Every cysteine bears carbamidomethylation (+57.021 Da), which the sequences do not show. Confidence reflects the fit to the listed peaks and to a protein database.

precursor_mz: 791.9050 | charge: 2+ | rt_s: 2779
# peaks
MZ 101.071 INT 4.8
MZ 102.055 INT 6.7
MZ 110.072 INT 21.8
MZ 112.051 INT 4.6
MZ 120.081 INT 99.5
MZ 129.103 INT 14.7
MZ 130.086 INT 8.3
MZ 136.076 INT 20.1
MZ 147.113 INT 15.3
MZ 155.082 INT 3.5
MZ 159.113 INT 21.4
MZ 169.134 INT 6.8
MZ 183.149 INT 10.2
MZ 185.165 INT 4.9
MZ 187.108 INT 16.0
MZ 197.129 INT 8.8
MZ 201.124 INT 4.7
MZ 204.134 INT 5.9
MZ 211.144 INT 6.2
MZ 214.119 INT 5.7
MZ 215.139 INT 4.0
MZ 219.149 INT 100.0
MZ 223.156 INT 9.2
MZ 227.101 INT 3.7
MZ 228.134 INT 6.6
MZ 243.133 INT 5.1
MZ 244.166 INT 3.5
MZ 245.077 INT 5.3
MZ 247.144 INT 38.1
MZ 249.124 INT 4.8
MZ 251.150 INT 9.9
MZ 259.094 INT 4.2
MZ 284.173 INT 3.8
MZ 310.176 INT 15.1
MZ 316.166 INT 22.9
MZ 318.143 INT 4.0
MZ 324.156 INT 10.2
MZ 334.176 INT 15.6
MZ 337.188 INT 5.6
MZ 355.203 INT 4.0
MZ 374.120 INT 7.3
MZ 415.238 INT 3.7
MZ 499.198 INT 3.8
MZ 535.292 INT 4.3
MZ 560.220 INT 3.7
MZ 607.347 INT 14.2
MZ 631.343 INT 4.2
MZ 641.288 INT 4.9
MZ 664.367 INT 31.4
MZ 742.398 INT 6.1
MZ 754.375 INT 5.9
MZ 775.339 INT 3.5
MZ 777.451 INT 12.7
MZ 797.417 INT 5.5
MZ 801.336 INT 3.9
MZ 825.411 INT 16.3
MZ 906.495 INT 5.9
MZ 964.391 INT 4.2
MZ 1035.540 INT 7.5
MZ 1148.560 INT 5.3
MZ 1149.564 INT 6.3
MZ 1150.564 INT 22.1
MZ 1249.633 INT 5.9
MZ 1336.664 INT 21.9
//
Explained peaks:
m/z 147.113: y1
m/z 310.176: y2
m/z 607.347: y5
m/z 664.367: y6
m/z 777.451: y7
m/z 906.495: y8
m/z 1035.540: y9
m/z 1150.564: y10
m/z 1249.633: y11
m/z 1336.664: y12
m/z 247.144: b2
m/z 334.176: b3
m/z 129.103: y1-18
m/z 130.086: y1-17
m/z 316.166: b3-18
m/z 415.238: b4-18
m/z 219.149: a2
m/z 155.082: int GP
m/z 159.113: int VS-28
m/z 187.108: int VS
m/z 201.124: int SI
m/z 215.139: int EL-28
m/z 243.133: int EL
m/z 245.077: int DE
m/z 259.094: int EE
m/z 374.120: int DEE
m/z 102.055: imm(E)
m/z 120.081: imm(F)
m/z 136.076: imm(Y)
Candidate: FVSVDEELGPSIYK, probability 0.99
Modifications: none
Elemental formula: C73H111N15O24
Theoretical neutral mass: 1581.7926 Da
Share of listed intensity explained: 71%
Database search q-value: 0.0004
Species: Saccharomyces cerevisiae
Specificity: one end was not made by the enzyme

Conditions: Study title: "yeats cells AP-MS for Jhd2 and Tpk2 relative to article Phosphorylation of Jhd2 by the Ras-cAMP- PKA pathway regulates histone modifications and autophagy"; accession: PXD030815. Sample source (organism): Saccharomyces cerevisiae. Experimental condition: material: affinity-purified protein complexes from cell lysate; medium: YPD rich medium; time: grown to OD600 1.0; extract: anti-FLAG or IgG bead affinity purification, on-bead trypsin digest. The digesting enzyme was trypsin. Fragment spectra were generated by HCD and measured on Q Exactive HF.